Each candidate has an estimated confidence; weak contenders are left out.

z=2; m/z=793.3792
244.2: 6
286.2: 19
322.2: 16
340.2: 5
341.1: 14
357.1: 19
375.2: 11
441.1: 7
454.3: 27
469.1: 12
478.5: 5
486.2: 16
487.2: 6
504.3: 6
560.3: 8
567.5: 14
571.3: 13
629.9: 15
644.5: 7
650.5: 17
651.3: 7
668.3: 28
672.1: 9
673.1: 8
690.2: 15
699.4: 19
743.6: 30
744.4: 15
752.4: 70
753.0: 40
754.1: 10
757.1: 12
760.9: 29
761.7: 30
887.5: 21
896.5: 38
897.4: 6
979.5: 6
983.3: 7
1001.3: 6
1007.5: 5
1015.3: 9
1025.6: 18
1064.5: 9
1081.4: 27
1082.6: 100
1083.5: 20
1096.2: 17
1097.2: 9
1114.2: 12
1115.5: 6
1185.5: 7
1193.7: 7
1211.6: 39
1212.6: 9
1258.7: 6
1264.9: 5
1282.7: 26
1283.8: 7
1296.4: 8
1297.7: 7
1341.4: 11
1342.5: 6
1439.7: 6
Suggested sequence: (ac)-M(ox)NAEGEVETILGHK
Probability correct: 50%
Could also be: none in contention
Measured neutral mass: 1584.744 Da
What each peak is:
286.2	b2-H2O
341.1	y3
357.1	b3-H2O
375.2	b3
454.3	y4
486.2	b4-H2O
504.3	b4
567.5	y5
650.5	y6-H2O
668.3	y6
672.1	b6-H2O
690.2	b6
896.5	y8
897.4	y8+i
1001.3	b9-H2O
1007.5	y9-H2O
1025.6	y9
1064.5	y10-H2O
1082.6	y10
1083.5	y10+i
1115.5	b10-NH3
1193.7	y11-H2O
1211.6	y11
1212.6	y11+i
1282.7	y12
1283.8	y12+i
1439.7	b13

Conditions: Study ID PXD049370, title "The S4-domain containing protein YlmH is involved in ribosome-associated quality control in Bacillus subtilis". Derived from Bacillus subtilis subsp. subtilis str. 168. Conditions of this sample: strain: 168; material: cells; medium: LB; extract: anti-FLAG affinity pull-down, in-gel tryptic digest. The sample was digested using trypsin. The mass spectrometer was Q Exactive Plus. Fragment tolerance: 0.5 m/z.